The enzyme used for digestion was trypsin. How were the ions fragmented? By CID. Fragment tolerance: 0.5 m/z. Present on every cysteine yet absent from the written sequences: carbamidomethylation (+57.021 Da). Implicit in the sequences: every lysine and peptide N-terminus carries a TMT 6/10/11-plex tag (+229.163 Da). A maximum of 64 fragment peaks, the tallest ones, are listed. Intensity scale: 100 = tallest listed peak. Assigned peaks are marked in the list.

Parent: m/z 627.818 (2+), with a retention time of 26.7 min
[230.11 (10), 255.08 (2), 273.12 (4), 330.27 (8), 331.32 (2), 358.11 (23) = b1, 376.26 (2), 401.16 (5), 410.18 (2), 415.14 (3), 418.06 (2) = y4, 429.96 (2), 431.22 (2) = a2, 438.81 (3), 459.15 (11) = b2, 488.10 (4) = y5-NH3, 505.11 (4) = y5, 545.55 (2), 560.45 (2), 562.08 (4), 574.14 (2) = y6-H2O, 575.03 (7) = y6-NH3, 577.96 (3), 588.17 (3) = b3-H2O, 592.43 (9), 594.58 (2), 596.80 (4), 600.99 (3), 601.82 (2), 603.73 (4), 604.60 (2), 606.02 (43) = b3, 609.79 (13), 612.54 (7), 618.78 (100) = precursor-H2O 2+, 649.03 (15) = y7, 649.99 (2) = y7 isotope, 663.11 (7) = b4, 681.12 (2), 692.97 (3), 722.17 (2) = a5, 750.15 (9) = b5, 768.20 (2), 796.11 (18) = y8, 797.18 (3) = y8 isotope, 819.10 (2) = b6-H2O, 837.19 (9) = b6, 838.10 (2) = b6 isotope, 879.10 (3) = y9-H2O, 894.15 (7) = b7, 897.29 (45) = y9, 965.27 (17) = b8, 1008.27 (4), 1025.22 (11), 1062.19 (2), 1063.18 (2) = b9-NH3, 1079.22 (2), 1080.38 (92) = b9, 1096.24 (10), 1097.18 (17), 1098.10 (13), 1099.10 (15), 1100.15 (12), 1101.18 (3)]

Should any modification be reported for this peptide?
The answer is no.

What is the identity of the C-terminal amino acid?
That is arginine (R).

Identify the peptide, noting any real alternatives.
QTFGSSGADR
Est. probability: 99%
Competing matches: none found